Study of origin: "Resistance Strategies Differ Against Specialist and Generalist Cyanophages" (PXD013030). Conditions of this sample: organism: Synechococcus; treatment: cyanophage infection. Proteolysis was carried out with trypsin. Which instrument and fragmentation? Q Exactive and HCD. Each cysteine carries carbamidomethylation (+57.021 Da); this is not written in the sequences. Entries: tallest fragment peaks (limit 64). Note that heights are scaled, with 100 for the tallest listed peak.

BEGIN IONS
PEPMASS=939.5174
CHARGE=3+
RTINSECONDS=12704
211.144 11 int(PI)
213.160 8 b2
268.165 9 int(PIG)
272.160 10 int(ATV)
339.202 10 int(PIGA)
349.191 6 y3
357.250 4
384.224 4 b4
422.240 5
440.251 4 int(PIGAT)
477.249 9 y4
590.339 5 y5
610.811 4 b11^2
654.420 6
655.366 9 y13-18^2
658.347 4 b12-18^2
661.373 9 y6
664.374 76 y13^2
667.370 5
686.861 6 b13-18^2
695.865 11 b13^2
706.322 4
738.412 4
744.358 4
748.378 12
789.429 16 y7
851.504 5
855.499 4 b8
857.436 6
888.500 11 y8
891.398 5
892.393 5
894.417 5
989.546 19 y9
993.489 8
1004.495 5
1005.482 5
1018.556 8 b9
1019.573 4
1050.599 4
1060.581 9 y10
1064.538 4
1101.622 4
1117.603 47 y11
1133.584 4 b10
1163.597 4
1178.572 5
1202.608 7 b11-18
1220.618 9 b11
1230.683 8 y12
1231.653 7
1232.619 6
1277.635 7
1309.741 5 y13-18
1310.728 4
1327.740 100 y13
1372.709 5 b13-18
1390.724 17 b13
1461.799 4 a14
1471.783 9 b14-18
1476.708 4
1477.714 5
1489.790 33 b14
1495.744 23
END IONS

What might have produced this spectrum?
VLNGLKETYN[Deamidated]SLGVPIGATVQAIQAMK
Est. probability: 98%

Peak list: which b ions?
b2, b4, b8, b9, b10, b11, b13 and b14.